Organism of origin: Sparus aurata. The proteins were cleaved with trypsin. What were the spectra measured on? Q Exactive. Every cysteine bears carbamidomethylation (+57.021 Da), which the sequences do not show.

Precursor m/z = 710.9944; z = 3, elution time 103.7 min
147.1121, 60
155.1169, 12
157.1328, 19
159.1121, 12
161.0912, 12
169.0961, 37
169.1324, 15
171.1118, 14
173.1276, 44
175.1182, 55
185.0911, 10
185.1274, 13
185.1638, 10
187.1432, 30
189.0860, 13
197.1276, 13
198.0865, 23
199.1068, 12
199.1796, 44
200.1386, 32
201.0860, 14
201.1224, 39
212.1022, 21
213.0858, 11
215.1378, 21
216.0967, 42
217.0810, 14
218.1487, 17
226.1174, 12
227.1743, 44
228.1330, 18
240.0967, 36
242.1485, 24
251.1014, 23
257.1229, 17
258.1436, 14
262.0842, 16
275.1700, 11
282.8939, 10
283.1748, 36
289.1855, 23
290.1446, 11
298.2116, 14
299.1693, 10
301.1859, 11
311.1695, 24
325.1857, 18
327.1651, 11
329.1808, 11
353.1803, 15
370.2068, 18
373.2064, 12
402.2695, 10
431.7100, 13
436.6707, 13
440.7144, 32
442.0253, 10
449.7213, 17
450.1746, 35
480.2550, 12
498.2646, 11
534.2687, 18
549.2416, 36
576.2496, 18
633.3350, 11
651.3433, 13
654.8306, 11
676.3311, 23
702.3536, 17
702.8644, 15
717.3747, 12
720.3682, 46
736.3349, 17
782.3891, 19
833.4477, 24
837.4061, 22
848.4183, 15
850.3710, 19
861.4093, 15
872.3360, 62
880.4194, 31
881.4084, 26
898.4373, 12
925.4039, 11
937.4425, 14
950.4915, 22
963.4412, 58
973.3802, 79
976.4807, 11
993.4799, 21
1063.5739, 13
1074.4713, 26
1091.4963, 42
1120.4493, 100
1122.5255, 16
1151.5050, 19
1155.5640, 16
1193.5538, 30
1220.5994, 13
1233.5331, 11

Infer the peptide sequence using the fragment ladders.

With m/z 710.9944 and charge 3+, the precursor has a neutral mass of 2129.961 Da.

Series: y; read from: C-terminus; start: water plus a proton (19.018):
y1 175.1182: +156.1004 = R
y2 290.1446: +115.0264 = D
y3 450.1746: +160.0300 = C(+57.02)
y4 549.2416: +99.0670 = V
y6 872.3360: +323.0944 = maybe C(+57.02) + Y; order not shown
y7 973.3802: +101.0442 = T
y8 1120.4493: +147.0691 = F
y9 1233.5331: +113.0838 = L/I
From the final y ion to the whole peptide (MH+): 897.44 = a gap, not read here

b ladder, starting at 1.007 for a proton, read from the N-terminus:
b2 257.1229: +256.1156 = a mass that would fit Q + Q
b3 370.2068: +113.0839 = L/I
b4 498.2646: +128.0578 = Q
b 898.4373: +400.1727 = a gap, not read here

These steps get as far as (256.1156 Da)LQ(400.1727 Da)LFT(323.0944 Da)VCDR, leaving the gaps open. L = Leu or Ile.

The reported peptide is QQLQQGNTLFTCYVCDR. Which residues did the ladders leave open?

The gap of 256.1156 is QQ, calculated 256.117.
The gap of 400.1727 is QGNT, calculated 400.171.
The gap of 323.0944 is C(cam)Y, calculated 323.094.
The peptide's calculated mass is 2129.962 Da.

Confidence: 99%
Assignments:
175.1182,y1
240.0967,b2-NH3
257.1229,b2
290.1446,y2
311.1695,internal NTL-H2O
329.1808,internal NTL
353.1803,b3-NH3
370.2068,b3
436.6707,y6^2+
450.1746,y3
480.2550,b4-H2O
498.2646,b4
549.2416,y4
872.3360,y6
880.4194,b8-H2O
881.4084,b8-NH3
898.4373,b8
973.3802,y7
1120.4493,y8
1233.5331,y9